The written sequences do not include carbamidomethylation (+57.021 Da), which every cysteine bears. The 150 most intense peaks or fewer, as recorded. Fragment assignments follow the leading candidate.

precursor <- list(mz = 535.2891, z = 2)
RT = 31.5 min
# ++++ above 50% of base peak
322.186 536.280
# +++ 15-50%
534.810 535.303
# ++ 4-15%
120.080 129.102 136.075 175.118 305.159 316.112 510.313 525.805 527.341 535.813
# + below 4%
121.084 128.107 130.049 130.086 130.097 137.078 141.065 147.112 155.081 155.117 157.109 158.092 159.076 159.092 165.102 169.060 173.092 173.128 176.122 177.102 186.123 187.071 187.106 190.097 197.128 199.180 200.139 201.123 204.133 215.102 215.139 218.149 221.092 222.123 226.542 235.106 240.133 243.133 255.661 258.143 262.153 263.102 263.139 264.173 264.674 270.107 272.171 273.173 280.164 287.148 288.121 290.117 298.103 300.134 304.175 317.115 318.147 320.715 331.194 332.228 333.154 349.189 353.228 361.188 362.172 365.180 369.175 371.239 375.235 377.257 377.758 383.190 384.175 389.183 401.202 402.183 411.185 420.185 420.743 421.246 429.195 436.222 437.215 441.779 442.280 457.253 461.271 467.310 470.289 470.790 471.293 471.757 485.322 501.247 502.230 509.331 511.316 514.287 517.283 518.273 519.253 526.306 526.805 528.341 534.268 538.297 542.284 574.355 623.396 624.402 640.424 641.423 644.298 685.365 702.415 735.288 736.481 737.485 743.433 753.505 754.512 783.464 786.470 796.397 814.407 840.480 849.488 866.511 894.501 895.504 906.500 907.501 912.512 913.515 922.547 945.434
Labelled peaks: y1 +K 147.11, y3 +GK 332.23, y4 +E 461.27, y5 +L 574.36, y6 +Q 702.42, y7 +F 849.49, y8 +G 906.50, b2 +YG 221.09, y1-H2O 129.10, y1-NH3 130.09, Imm-F 120.08, Imm-Y 136.08, Imm-F iso1 121.08, Imm-Y iso1 137.08, y8 iso1 907.50
ID: YGFQLEGKK, fairly confident
Mods: none | Share of listed intensity explained: 7% | Bonds covered: 7 of 8 | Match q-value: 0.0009 | Protein: Acetyltransferase, ribosomal protein N-acetylase (Ferpe_0370, H9UAG7) | Observed mass: 1068.564 Da

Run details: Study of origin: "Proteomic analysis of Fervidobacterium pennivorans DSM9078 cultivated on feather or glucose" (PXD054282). The sample under study is from Fervidobacterium pennivorans DSM 9078. The sample: strain: DSM 9078; genome: CP003260. enzyme=trypsin. Note that the instrument was Orbitrap Exploris 480.